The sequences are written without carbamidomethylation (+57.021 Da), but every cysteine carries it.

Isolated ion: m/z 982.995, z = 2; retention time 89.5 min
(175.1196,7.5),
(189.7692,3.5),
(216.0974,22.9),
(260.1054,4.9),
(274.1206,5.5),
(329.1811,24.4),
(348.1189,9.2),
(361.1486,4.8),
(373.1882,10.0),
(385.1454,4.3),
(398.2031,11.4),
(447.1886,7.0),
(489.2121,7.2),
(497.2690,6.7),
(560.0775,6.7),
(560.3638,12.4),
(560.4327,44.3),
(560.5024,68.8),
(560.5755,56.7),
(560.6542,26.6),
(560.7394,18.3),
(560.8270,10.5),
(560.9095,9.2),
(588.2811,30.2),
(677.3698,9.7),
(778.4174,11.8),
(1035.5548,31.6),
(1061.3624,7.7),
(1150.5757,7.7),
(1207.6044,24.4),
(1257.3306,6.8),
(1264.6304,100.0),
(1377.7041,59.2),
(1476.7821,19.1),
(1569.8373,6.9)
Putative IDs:
1) TNLCVIGGDGSLTGANIFR	tentative, 50%
2) TNLCVIGGDGSLTGANLFR	tentative, 50%
Mass alone cannot separate the I and L versions.
Observed mass: 1963.975 Da
Assigned peaks (best match): 1264.6304 (y13); 1377.7041 (y14); 1035.5548 (y10); 588.2811 (b5); 329.1811 (b3); 1207.6044 (y12); 216.0974 (b2); 1476.7821 (y15); 778.4174 (y7); 373.1882 (LCV internal); 677.3698 (y6); 1150.5757 (y11); 175.1196 (y1); 489.2121 (b4); 274.1206 (LC internal); 260.1054 (CV internal)

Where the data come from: The sample comes from Homo sapiens. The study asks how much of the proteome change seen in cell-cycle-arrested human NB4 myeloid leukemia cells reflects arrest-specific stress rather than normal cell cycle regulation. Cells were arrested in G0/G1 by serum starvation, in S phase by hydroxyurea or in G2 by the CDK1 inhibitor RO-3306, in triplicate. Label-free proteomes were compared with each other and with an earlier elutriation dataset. Which fragmentation method? HCD.